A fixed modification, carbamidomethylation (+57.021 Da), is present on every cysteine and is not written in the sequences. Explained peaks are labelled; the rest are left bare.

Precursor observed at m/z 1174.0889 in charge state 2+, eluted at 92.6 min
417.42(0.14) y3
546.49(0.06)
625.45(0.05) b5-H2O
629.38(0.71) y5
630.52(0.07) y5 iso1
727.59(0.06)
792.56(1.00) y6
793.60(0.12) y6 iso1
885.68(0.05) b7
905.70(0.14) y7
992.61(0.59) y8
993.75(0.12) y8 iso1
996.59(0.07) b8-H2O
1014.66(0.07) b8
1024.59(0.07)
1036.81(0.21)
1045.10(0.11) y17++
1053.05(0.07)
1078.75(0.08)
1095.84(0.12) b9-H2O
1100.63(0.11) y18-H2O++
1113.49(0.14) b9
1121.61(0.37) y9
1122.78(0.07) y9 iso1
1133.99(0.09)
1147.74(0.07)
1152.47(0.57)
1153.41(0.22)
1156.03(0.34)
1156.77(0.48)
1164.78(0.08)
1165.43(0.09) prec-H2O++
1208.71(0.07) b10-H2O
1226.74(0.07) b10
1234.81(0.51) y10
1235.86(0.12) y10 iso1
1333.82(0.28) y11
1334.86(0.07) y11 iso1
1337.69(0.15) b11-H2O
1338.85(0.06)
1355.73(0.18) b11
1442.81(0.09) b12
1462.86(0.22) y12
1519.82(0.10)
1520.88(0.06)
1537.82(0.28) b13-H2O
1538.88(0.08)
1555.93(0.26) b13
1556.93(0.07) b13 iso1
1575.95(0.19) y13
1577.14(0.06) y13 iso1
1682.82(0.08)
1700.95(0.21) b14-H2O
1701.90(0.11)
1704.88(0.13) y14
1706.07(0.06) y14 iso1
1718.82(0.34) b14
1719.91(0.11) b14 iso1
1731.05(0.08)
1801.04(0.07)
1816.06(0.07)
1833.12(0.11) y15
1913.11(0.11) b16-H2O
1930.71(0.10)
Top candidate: EEQKQELEVLESIYPDELR (99%)
PTMs: none; Mass error: +1.8 ppm; Backbone bonds with an ion: 13 of 18; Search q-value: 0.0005; Protein: Protein GIR2 (GIR2, Q03768); Order not fixed by the main ion series: Q3-K4, P15-D16, E17-R19

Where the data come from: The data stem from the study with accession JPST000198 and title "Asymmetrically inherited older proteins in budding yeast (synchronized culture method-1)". Source species: Saccharomyces cerevisiae. The sample: material: mother cells; treatment: alpha-factor synchronization; time: one cell cycle after G1 release; fraction: fraction 2. Proteins were cut into peptides with trypsin. The instrument was LTQ Orbitrap. Fragments were measured at unit resolution, so match them within 0.5 m/z.